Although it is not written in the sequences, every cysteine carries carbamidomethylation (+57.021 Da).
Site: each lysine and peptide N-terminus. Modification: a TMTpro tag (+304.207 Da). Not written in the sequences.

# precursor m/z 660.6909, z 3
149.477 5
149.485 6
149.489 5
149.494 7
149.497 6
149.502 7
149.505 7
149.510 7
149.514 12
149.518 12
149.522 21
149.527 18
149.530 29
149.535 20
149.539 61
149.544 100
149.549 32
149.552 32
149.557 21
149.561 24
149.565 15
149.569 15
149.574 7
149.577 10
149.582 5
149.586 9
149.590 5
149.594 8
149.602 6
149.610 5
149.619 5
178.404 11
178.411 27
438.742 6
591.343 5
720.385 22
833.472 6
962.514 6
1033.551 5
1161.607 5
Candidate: QSAEVGAAETTLTELR 0.90
PTMs: only the fixed ones
Elemental formula: C77[13C]7H143N21[15N]2O31
Calculated mass: 1979.0496 Da
Precursor mass error: +0.6 ppm
Intensity explained: 8%
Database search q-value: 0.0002
From protein: Keratin, type I cytoskeletal 18 (KRT18, P05783)
Position in protein: 285-300
Organism: Homo sapiens
Observed mass: 1979.051 Da
Order taken from the database: Q1-A3, G6-A7, T10-R16
Interpreted peaks:
149.477 5 ?
149.485 6 ?
149.489 5 ?
149.494 7 ?
149.497 6 ?
149.502 7 ?
149.505 7 ?
149.510 7 ?
149.514 12 ?
149.518 12 ?
149.522 21 ?
149.527 18 ?
149.530 29 ?
149.535 20 ?
149.539 61 ?
149.544 100 ?
149.549 32 ?
149.552 32 ?
149.557 21 ?
149.561 24 ?
149.565 15 ?
149.569 15 ?
149.574 7 ?
149.577 10 ?
149.582 5 ?
149.586 9 ?
149.590 5 ?
149.594 8 ?
149.602 6 ?
149.610 5 ?
149.619 5 ?
178.404 11 ?
178.411 27 ?
438.742 6 ?
591.343 5 b3
720.385 22 b4
833.472 6 y7
962.514 6 y8
1033.551 5 y9
1161.607 5 y11

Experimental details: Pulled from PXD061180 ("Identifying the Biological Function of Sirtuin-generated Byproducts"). Origin (species): Homo sapiens. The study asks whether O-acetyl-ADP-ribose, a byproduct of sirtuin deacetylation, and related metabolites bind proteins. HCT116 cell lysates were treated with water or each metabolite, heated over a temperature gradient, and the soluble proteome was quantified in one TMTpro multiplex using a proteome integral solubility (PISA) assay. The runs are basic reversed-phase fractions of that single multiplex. Sample details: strain: HCT116; material: cell lysate; extract: soluble fraction after 48-58 °C heat gradient; multiplexed treatments: water control, O-acetyl-ADP-ribose, ADP-ribose, nicotinamide, NAD, AMP (1 mM each). The protein sample was treated with trypsin for digestion. The instrument in this experiment was Orbitrap Fusion Lumos; ions were fragmented by HCD.